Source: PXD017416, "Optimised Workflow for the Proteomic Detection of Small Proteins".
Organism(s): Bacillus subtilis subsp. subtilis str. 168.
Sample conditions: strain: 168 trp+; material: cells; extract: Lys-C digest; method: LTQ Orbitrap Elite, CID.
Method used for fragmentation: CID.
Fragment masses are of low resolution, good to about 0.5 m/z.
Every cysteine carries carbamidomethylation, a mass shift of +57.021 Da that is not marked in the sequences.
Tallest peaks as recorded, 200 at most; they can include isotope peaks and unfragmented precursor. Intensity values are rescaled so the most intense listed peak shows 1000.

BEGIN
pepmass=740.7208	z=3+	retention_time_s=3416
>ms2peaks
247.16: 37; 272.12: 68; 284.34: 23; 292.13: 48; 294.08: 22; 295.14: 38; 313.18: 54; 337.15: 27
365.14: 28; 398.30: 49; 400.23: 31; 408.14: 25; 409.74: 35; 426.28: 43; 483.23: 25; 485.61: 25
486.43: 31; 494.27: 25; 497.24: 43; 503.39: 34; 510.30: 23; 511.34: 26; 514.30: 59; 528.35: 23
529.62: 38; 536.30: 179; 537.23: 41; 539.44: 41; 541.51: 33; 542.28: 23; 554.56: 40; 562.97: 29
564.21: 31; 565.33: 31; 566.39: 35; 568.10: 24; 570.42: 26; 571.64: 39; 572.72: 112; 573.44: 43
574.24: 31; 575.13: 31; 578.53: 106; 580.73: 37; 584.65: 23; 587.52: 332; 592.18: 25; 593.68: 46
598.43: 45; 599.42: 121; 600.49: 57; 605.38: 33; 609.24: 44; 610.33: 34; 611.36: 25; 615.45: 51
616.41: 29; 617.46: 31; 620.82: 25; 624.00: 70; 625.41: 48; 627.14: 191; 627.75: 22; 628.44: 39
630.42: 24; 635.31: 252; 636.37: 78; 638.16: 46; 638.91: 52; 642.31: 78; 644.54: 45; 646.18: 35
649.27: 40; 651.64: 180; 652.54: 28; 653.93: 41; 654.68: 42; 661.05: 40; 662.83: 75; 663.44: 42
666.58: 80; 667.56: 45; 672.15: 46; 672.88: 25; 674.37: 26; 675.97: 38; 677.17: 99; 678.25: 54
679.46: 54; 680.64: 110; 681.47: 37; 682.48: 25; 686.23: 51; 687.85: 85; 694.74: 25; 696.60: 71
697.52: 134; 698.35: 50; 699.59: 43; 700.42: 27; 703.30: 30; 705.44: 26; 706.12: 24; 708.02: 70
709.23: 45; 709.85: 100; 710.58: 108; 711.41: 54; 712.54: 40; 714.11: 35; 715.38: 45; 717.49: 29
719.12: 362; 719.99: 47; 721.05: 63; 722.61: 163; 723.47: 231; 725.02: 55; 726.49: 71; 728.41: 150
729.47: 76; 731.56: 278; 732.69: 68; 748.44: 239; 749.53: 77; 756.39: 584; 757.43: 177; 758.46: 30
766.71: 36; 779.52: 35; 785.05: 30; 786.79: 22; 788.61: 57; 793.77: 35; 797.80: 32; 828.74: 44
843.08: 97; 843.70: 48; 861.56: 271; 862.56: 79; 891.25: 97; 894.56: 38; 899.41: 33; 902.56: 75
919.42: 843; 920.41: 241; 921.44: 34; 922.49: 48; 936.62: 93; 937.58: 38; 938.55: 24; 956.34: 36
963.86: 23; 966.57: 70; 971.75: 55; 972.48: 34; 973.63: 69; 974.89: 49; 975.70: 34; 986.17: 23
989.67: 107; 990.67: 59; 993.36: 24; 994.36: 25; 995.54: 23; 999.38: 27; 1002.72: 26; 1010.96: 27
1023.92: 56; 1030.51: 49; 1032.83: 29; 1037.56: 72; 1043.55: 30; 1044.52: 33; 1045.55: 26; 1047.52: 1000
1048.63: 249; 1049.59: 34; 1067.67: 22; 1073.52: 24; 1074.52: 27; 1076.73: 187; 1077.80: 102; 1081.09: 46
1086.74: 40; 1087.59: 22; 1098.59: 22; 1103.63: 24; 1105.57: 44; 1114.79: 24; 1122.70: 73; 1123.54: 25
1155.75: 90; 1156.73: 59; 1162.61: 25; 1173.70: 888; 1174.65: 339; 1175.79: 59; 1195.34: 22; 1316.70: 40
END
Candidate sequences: {"RDQNIEYKPSQIIVCTGAK": "99%"}
Modified residues: only the fixed ones | Chemical formula: C95H158N28O31S | Mass error: +1.7 ppm | Backbone bonds with an ion: 12 of 18 | Residues the ladder does not order: R1-D2, I5-E6, C15-K19
Assigned peaks: 1047.52: b8, 1173.70: y11, 919.42: b7, 756.39: b6, 1174.65: y11 isotope, 587.52: y11++, 861.56: y8, 635.31: y6, 1048.63: b8 isotope, 920.41: b7 isotope, 748.44: y7, 1076.73: y10, 651.64: y12++, 536.30: y5, 757.43: b6 isotope, 572.72: b9++, 680.64: b11++, 989.67: y9, 578.53: y11-H2O++, 1077.80: y10 isotope, 843.08: b14++, 862.56: y8 isotope, 636.37: y6 isotope, 749.53: y7 isotope, 272.12: b2, 514.30: b4, 990.67: y9 isotope, 537.23: y5 isotope, 400.23: b3